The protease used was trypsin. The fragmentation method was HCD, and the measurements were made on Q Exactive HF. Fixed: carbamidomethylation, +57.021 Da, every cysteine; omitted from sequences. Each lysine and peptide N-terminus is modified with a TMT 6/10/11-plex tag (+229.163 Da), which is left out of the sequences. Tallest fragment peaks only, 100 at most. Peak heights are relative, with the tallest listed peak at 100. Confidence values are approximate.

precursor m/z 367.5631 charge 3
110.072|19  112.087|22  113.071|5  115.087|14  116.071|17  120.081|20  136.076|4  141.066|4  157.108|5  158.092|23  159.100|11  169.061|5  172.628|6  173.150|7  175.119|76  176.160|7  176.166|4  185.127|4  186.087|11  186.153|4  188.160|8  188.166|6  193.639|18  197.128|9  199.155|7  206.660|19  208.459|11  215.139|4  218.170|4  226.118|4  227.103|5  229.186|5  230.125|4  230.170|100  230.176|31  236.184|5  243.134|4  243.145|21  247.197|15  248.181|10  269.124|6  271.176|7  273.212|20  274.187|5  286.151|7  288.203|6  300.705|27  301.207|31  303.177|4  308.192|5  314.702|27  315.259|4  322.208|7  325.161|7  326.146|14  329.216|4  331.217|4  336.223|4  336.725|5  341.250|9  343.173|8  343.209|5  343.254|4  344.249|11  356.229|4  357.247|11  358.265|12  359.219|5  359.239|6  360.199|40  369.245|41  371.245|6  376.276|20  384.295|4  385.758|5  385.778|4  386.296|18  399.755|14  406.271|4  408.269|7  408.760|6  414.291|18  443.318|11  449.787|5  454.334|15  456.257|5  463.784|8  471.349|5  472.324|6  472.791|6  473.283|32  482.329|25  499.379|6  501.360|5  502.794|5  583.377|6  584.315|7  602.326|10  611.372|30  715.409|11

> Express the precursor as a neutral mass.
Multiplying (m/z − 1.00728) by 3 gives a neutral mass of 1099.667 Da.

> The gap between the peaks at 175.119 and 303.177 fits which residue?
The gap is 128.058, which matches glutamine (Q), residue mass 128.059.

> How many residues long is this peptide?
7 residues long.

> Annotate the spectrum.
175.119 y1 | 303.177 y2 | 360.199 y3 | 473.283 y4 | 602.326 y5 | 715.409 y6 | 193.639 b1²⁺ | 314.702 b3²⁺ | 371.245 b4²⁺ | 399.755 b5²⁺ | 463.784 b6²⁺ | 157.108 y1-H2O | 158.092 y1-NH3 | 286.151 y2-NH3 | 343.173 y3-NH3 | 456.257 y4-NH3 | 584.315 y5-H2O | 482.329 b2-NH3 | 611.372 b3-NH3 | 112.087 Imm-R-NH3 | 230.170 intact tag

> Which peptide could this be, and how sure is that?
RLELGQR (confidence 0.99)